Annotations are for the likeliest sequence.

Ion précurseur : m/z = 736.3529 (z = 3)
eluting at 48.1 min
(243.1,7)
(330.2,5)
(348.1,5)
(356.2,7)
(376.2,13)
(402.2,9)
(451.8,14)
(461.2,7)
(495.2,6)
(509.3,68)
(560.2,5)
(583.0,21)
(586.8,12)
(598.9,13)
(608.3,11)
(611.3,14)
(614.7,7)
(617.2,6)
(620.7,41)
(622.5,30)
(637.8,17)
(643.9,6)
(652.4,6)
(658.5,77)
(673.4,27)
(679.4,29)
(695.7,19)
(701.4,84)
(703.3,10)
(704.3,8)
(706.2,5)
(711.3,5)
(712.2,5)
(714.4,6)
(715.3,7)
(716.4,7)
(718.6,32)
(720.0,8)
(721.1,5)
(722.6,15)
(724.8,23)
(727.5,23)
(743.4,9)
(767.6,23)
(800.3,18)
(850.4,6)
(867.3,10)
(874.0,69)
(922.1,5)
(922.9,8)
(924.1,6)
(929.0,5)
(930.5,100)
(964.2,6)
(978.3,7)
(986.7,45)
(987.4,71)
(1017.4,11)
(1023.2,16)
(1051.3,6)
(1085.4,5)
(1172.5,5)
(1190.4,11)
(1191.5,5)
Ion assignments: 348.1 [y3]; 461.2 [y4]; 608.3 [y5]; 722.6 [y6]; 850.4 [y7]; 1190.4 [y10]; 617.2 [b3]; 402.2 [b5^2]; 451.8 [b6^2]; 1017.4 [b7]; 509.3 [b7^2]; 622.5 [b9^2]; 679.4 [b10^2]; 743.4 [b11^2]; 800.3 [b12^2]; 874.0 [b13^2]; 930.5 [b14^2]; 987.4 [b15^2]; 330.2 [y3-H2O]; 1172.5 [y10-H2O]; 1191.5 [y10 13C]
Best hit: [TMT6plex]-SHYADVDPENQNFLLES
Match probability: 0.99
Not ruled out: none close
Elemental formula: C94[13C]4H144N23[15N]O34
Share of listed intensity explained: 43%
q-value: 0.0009
Source protein: Sodium-coupled neutral amino acid symporter 2 (SLC38A2, Q96QD8)
Protein positions: 39-55
Protein's organism: Homo sapiens
Neutral mass: 2206.037 Da
Termini: one end was not made by the enzyme

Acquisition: Sample source (organism): Homo sapiens. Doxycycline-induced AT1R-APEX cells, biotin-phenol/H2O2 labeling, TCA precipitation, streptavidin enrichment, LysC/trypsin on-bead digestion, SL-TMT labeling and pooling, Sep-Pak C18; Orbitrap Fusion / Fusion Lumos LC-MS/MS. Recorded for this sample: material: cells (streptavidin-enriched proximity-labeled proteins); genotype: doxycycline-inducible AT1R-APEX overexpression; extract: biotin-streptavidin enrichment; method: TMT multiplexed labeling, Orbitrap. The protease here was trypsin. Which fragmentation method? CID. Low-resolution MS/MS; allow 0.5 m/z on fragment masses.